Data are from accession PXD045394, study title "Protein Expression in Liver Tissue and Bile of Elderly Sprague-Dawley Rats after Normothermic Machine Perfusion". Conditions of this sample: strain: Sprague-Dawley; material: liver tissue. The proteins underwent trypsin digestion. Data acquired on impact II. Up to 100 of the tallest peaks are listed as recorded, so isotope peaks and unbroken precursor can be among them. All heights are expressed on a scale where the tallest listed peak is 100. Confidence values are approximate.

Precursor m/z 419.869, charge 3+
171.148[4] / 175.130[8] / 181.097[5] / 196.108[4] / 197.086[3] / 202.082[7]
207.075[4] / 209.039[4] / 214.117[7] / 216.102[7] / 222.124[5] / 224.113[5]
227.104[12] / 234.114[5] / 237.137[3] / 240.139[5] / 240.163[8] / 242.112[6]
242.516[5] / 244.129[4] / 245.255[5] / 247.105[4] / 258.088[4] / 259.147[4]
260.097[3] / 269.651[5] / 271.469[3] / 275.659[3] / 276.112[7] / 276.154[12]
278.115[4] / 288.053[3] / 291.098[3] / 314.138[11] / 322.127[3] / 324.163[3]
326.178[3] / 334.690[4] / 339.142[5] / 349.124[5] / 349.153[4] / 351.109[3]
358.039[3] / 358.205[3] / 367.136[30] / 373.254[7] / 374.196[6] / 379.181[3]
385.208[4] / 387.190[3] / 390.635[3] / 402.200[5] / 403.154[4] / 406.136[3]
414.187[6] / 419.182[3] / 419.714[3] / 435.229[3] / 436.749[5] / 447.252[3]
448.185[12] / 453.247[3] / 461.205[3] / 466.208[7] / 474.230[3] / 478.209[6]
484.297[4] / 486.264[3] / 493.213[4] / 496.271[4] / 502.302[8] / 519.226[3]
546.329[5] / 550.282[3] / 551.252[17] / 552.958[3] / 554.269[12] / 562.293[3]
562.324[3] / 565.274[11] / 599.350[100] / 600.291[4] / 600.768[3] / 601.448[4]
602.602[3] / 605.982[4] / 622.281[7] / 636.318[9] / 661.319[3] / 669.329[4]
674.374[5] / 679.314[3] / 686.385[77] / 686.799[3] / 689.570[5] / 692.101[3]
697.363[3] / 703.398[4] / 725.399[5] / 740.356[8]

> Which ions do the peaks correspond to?
202.082 a2, 276.154 y2, 339.142 a3, 349.124 b3-H2O, 367.136 b3, 414.187 prec-NH3(3+), 448.185 b4-H2O, 466.208 b4, 551.252 y5, 565.274 b5, 622.281 y6, 636.318 b6

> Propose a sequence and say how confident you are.
DNHVVAAGSMEK [firm]

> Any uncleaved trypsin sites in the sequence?
No missed sites.